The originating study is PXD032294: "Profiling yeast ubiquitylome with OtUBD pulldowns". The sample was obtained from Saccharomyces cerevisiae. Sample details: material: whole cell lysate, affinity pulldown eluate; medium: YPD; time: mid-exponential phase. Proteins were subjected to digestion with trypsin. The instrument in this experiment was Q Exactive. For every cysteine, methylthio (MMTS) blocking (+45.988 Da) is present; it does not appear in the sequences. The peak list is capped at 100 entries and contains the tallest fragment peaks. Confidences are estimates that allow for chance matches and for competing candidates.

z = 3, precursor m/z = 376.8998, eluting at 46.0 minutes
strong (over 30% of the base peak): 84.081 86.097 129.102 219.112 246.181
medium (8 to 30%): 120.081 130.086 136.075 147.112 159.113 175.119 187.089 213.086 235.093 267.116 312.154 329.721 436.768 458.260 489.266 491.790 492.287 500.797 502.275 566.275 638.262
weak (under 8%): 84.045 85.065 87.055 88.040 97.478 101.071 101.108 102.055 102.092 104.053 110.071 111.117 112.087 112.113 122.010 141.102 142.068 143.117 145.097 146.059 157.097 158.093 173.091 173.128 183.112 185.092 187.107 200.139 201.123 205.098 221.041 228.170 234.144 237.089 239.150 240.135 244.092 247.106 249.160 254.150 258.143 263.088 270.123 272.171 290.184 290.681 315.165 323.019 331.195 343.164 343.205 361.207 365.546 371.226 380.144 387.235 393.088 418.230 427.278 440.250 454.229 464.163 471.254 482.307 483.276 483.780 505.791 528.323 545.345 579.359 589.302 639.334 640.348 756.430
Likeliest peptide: KQVDLTLRR [0.99]
Mods: none | Chemical formula: C48H89N17O14 | Theoretical neutral mass: 1127.6775 Da | Precursor mass error: +0.1 ppm | Explained intensity: 40% | Bonds covered: 6 of 8 | Protein's organism: Saccharomyces cerevisiae | Observed mass: 1127.678 Da | Residues the ladder does not order: T6-R8
Fragment ions: imm. Q-NH3 at 84.045; imm. K-NH3 at 84.081; imm. L/I at 86.097; imm. D at 88.040; imm. Q at 101.071; a1+ at 101.108; imm. R-NH3 at 112.087; b2-H2O++ at 120.081; y1-NH3+ at 158.093; y1+ at 175.119; b2-H2O+ at 239.150; b2-NH3+ at 240.135; y5++ at 329.721; precursor-NH3+++ at 371.226; y6++ at 387.235; y3-NH3+ at 427.278; y7++ at 436.768; b4-NH3+ at 454.229; b4+ at 471.254; y8-H2O++ at 491.790; y8-NH3++ at 492.287; y8++ at 500.797; y4-NH3+ at 528.323; y4+ at 545.345; y6-NH3+ at 756.430
Likely co-fragmented peptide: LCAGDVK (2+, m/z 376.18): y1+ at 147.112; y2+ at 246.181; b2+ at 263.088; y3+ at 361.207; y4+ at 418.230; y5+ at 489.266; y6+ at 638.262